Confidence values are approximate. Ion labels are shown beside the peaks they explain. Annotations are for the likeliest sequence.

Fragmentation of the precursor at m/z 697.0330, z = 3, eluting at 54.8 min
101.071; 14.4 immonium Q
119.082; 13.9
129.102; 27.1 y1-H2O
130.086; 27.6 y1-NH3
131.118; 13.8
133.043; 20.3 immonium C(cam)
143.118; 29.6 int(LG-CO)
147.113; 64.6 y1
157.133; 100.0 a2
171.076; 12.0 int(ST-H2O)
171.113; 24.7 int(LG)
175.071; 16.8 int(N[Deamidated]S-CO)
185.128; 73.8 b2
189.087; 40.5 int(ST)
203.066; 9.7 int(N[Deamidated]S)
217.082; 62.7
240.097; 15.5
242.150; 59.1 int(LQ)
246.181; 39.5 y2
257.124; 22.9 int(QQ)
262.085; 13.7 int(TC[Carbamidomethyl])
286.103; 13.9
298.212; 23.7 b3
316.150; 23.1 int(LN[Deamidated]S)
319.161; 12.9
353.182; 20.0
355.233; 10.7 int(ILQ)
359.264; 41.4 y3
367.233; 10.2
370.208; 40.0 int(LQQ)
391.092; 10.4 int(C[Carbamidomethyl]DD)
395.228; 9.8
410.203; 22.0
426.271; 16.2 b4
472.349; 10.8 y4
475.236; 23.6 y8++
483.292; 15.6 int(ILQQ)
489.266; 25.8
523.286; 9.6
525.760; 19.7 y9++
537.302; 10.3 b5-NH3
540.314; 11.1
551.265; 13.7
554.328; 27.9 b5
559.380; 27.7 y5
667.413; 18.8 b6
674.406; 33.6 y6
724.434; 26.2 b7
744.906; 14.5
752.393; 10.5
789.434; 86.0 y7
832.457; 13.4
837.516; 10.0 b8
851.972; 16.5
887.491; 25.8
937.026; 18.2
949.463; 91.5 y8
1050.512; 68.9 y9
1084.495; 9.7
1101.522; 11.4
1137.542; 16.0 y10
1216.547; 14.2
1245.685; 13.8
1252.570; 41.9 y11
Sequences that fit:
#1 AILQQLGLN[Deamidated]STC[Carbamidomethyl]DDSILVK: near certain
Monoisotopic mass: 2088.0773 Da; Precursor mass error: -0.0 ppm; Bond coverage: 17 of 18; Source protein: Hexokinase-1 (HK1, P19367); Protein's organism: Homo sapiens; Observed mass: 2088.077 Da; Residues whose order the peaks leave open: A1-I2

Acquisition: The sample analysed here came from Homo sapiens. Sample details: material: right atrium biopsy; clinical group: mitral valve regurgitation; fraction: 12. Digestion of the proteins employed trypsin. Which instrument and fragmentation? Q Exactive and HCD.